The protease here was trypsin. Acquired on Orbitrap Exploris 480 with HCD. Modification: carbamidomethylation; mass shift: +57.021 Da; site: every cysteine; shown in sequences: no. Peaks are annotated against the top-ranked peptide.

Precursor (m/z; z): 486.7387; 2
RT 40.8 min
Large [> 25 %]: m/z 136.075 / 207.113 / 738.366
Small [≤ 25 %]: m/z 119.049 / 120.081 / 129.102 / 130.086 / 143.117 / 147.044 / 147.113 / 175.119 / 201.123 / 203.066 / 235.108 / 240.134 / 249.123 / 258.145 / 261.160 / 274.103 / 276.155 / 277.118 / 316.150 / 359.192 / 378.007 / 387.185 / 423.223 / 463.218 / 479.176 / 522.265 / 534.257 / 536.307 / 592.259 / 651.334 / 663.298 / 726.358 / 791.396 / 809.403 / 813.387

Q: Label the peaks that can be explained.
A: y1 +K 147.11 | y2 +E 276.16 | y3 +F 423.22 | y4 +I 536.31 | y5 +D 651.33 | y6 +S 738.37 | y7 +A 809.40 | b2 +YA 235.11 | y1-H2O 129.10 | y1-NH3 130.09 | y2-H2O 258.15 | y7-H2O 791.40 | a2 207.11 | internal-SD 203.07 | internal-FE-CO 249.12 | internal-IF 261.16 | internal-ASD 274.10 | internal-FE 277.12 | internal-SDI 316.15 | internal-ASDI 387.19 | internal-SDIF 463.22 | Imm-F 120.08 | Imm-Y 136.08

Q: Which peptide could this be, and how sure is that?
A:
1) YASDIFEK (99%)

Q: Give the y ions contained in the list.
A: y1, y2, y3, y4, y5, y6 and y7.

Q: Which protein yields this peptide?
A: superoxide dismutase (HID58_035541, A0ABQ8C712, Brassica napus), residues 260 to 267; it is shared, with other genes numbering 1.

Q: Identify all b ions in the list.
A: b2.